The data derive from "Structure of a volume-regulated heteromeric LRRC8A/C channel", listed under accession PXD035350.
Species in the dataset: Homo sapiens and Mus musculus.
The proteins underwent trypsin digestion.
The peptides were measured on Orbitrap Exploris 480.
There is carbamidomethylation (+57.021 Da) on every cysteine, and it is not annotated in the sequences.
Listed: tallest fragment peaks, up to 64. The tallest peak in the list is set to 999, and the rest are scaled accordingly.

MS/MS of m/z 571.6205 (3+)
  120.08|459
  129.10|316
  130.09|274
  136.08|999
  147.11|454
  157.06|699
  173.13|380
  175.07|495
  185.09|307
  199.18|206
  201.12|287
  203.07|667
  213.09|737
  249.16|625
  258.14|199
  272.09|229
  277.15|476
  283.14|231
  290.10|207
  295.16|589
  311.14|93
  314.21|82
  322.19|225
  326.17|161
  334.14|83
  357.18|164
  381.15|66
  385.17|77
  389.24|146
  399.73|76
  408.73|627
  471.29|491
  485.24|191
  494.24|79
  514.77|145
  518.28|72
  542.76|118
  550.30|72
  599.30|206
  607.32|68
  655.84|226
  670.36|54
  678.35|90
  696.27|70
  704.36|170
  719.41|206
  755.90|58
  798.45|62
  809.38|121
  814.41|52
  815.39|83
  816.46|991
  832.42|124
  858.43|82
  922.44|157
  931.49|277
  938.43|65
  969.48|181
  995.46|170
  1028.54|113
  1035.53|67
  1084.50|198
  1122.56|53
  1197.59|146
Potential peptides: {"SDSLILDHQWELEK": "confident"}
PTMs: none | Elemental formula: C76H117N19O26 | Calculated mass: 1711.8417 Da | Mass error: -1.2 ppm | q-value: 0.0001
Fragment assignments: 129.10 -> y1-H2O, 130.09 -> y1-NH3, 147.11 -> y1, 175.07 -> a2, 203.07 -> b2, 258.14 -> y2-H2O, 272.09 -> b3-H2O, 290.10 -> b3, 314.21 -> internal SLI, 381.15 -> internal DHQ, 385.17 -> b4-H2O, 389.24 -> y3, 485.24 -> y7 2+, 494.24 -> internal LDHQ, 518.28 -> y4, 542.76 -> y8 2+, 599.30 -> y9 2+, 655.84 -> y10 2+, 704.36 -> y5, 755.90 -> y12 2+, 814.41 -> y6-H2O, 815.39 -> y6-NH3, 832.42 -> y6, 969.48 -> y7, 1084.50 -> y8, 1197.59 -> y9
Another precursor seems to contribute: LPDPFTPNLK [z=2] - 326.17 -> b3, 471.29 -> y4, 719.41 -> y6, 816.46 -> y7, 931.49 -> y8, 1028.54 -> y9